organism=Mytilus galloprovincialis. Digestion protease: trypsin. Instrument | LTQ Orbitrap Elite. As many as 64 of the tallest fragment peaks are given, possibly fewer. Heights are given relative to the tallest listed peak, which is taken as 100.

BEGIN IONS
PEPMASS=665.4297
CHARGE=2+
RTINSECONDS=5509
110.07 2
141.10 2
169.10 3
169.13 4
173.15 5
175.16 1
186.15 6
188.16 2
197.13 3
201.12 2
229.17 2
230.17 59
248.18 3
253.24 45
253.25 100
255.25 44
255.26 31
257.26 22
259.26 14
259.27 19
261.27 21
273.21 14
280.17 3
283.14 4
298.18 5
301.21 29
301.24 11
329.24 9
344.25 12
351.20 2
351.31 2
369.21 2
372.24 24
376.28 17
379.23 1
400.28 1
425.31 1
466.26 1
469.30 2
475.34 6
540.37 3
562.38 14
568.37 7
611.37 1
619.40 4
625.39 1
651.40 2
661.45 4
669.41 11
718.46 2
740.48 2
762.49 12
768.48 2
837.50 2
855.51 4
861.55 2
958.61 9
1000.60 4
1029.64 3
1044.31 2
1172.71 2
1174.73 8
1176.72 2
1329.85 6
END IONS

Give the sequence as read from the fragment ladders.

Neutral mass 1328.845 Da (precursor m/z 665.4297, 2+).

y series from the C-terminal end, starting value H2O + H+ (19.018):
y1 376.28: +357.26 = K(+229.16)
y2 475.34: +99.06 = V
y3 562.38: +87.04 = S
y4 661.45: +99.07 = V
y5 762.49: +101.04 = T
y6 861.55: +99.06 = V
y7 958.61: +97.06 = P
y8 1029.64: +71.03 = A
MH+ - last y ion: 300.21 = A with the terminal +229.16

b series | from N-terminus | start H+ (1.007):
b1 301.21: +300.20 = A with the terminal +229.16
b2 372.24: +71.03 = A
b3 469.30: +97.06 = P
b4 568.37: +99.07 = V
b5 669.41: +101.04 = T
b6 768.48: +99.07 = V
b7 855.51: +87.03 = S
Last b ion to MH+ minus water: 456.33 = a gap consistent with K(+229.16) + V

The peptide that matches is [+229.1629]-AAPVTVSVK[+229.1629], with a calculated mass of 1328.843 Da.

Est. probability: 99%
Peaks accounted for:
230.17: cleaved tag
301.21: b_1
372.24: b_2
376.28: y_1
273.21: a_1
562.38: y_3
344.25: a_2
762.49: y_5
669.41: b_5
958.61: y_7
568.37: b_4
475.34: y_2
1329.85: prec
298.18: int. PVT
661.45: y_4
855.51: b_7
540.37: a_4
280.17: int. PVT-H2O
1029.64: y_8
469.30: b_3
740.48: a_6
861.55: y_6
837.50: b_7-H2O
369.21: int. APVT
768.48: b_6
651.40: b_5-H2O